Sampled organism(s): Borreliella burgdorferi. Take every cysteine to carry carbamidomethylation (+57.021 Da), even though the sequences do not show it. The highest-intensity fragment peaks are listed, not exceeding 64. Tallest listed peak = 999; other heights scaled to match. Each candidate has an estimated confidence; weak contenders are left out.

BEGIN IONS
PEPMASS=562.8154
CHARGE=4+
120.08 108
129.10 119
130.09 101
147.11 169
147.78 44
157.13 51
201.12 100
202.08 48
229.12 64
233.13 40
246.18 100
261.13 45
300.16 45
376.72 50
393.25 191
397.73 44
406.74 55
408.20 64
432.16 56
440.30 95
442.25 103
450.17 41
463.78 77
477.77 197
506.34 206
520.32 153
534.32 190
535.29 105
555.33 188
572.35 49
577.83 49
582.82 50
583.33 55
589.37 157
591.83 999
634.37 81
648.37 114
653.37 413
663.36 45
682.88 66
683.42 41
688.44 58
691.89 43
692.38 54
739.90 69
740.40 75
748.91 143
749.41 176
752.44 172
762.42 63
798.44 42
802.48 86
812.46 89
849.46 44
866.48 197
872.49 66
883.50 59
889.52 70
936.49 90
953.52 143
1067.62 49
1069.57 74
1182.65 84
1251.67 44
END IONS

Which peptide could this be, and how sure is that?
GRIIDKEAAIDISNVM(ox)IFVK
Estimated confidence: 0.99

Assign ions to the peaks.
{"591.83": "b11^2", "653.37": "y5", "506.34": "y4", "866.48": "y7", "477.77": "b9^2", "393.25": "y3", "534.32": "b10^2", "555.33": "b5", "749.41": "b14^2 isotope", "752.44": "y6", "147.11": "y1", "589.37": "y5-CH4SO", "748.91": "b14^2", "953.52": "y8", "129.10": "y1-H2O", "648.37": "b12^2", "120.08": "imm. F", "442.25": "b8^2", "130.09": "y1-NH3", "201.12": "internal IS", "246.18": "y2", "440.30": "b4", "812.46": "b7", "802.48": "y7-CH4SO", "1182.65": "b11", "740.40": "b14-NH3^2", "889.52": "y8-CH4SO", "739.90": "b14-H2O^2", "682.88": "b13-H2O^2", "229.12": "internal ID", "408.20": "internal M(ox)IF", "883.50": "b8", "688.44": "y6-CH4SO", "583.33": "b11-H2O^2 isotope", "406.74": "b7^2", "692.38": "b13^2 isotope", "376.72": "y6^2", "582.82": "b11-H2O^2", "1067.62": "b10", "202.08": "internal SN", "300.16": "internal AID", "261.13": "internal M(ox)I", "849.46": "y7-NH3", "397.73": "b7-H2O^2", "691.89": "b13^2", "798.44": "b15^2", "683.42": "b6", "233.13": "internal M(ox)I-CO"}

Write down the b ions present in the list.
b4, b5, b6, b7, b8, b9, b10, b11, b12, b13, b14 and b15.